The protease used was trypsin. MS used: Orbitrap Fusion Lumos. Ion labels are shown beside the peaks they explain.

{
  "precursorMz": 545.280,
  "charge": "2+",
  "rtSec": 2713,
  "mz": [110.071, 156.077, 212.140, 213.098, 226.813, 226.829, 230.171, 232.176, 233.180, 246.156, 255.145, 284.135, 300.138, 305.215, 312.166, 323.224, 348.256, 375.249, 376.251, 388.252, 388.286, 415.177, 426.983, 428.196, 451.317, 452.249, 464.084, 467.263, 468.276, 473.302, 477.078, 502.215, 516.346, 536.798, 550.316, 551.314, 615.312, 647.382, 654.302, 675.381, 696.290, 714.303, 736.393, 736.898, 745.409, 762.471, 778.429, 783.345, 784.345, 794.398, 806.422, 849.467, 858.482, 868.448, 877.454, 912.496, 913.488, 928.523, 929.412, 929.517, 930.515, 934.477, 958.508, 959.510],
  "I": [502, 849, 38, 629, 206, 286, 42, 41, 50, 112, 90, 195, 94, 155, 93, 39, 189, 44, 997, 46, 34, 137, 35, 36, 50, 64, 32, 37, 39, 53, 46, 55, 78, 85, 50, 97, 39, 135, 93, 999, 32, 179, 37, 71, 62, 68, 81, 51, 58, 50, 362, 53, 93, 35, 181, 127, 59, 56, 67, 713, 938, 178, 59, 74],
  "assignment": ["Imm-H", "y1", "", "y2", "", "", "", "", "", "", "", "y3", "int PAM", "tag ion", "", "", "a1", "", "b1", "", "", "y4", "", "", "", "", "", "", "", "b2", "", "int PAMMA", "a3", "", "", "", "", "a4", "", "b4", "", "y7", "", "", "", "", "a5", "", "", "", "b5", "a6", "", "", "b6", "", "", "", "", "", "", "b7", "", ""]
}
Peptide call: (+304.21)-APAMMAGH
Conf.: 99%
Modified residues: a TMTpro tag on the N-terminus
Molecular formula: C40[13C]7H77N11[15N]2O12S2
Intensity explained: 58%
Peptide ends: one end was not made by the enzyme
Order taken from the database: A3-M4